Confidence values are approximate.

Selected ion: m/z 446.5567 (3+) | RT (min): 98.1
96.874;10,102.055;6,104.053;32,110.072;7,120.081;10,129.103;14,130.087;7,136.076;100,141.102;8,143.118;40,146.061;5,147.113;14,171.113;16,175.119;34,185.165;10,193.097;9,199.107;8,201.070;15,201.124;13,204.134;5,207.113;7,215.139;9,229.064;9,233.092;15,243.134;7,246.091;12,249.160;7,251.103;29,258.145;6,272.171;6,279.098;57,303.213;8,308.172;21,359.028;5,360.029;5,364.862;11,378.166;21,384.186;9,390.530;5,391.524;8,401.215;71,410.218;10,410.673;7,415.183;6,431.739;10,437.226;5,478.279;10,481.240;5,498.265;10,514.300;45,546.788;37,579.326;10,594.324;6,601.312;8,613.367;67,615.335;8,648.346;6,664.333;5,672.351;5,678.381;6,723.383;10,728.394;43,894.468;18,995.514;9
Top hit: MNPTTDVFEKR
ID confidence: near certain
Lower-ranked matches: -
PTMs: none | Molecular formula: C57H92N16O19S | Precursor error: +2.8 ppm | Bonds covered: 6 of 10 | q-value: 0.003 | Residues whose order the peaks leave open: M1-N2, T5-V7, F8-E9
Peak assignments: 175.12 y1, 303.21 y2, 579.33 y4, 894.47 y7, 995.51 y8, 498.27 y8++, 546.79 y9++, 364.86 y9+++, 246.09 b2, 229.06 b2-NH3, 102.06 Imm-E, 104.05 Imm-M, 120.08 Imm-F

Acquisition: The peptides come from proteins digested with trypsin. Mass spectrometer: Q Exactive. Fragmentation method: HCD.